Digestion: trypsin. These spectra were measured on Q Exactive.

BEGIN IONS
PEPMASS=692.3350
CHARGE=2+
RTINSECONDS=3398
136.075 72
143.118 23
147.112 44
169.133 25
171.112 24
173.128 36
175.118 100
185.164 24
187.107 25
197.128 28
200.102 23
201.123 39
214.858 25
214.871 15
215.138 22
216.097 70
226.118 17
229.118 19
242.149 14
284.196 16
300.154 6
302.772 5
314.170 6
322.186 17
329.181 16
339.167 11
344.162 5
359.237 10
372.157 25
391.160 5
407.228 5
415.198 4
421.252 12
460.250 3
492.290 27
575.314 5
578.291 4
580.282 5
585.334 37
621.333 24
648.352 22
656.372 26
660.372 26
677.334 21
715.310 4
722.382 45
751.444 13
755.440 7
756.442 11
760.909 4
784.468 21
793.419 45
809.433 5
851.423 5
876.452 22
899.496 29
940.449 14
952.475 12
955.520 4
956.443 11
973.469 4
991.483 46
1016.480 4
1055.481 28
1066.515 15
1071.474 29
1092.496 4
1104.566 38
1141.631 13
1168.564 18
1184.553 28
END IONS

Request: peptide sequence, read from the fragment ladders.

Converting the precursor at m/z 692.3350 (2+) to neutral mass gives 1382.655 Da.

Reading from the C-terminal end, the y series starts at water plus a proton (19.018):
y1 175.118: +156.100 = R
y2 322.186: +147.068 = F
y3 421.252: +99.066 = V
y4 492.290: +71.038 = A
y5 621.333: +129.043 = E
y6 722.382: +101.049 = T
y7 793.419: +71.037 = A
y8 940.449: +147.030 = M(+15.99)
y9 1055.481: +115.032 = D
y10 1168.564: +113.083 = L/I
Beyond the last y ion, up to the whole peptide (MH+): 215.10 = a gap, perhaps N + T, or Q + S

b series, reading in from the N-terminus, initial value a proton (1.007):
b2 216.097: +215.090 = a gap, perhaps N + T, or Q + S
b3 329.181: +113.084 = L/I

So far the sequence reads (215.090 Da)LDM[Oxidation]ATEAVFR, with masses in place of the unread parts. Any L could be I.

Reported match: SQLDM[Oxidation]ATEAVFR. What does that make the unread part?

- SQ: calculated 215.091, observed 215.090
Whole peptide: calculated 1382.650 Da, measured 1382.655.

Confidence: confident
Ion assignments: 175.118 is y1, 216.097 is b2, 991.483 is y9-CH4SO, 722.382 is y6, 793.419 is y7, 1104.566 is y10-CH4SO, 1055.481 is y9, 492.290 is y4, 621.333 is y5, 876.452 is y8-CH4SO, 1168.564 is y10, 322.186 is y2, 329.181 is b3, 940.449 is y8, 421.252 is y3, 300.154 is int. EAV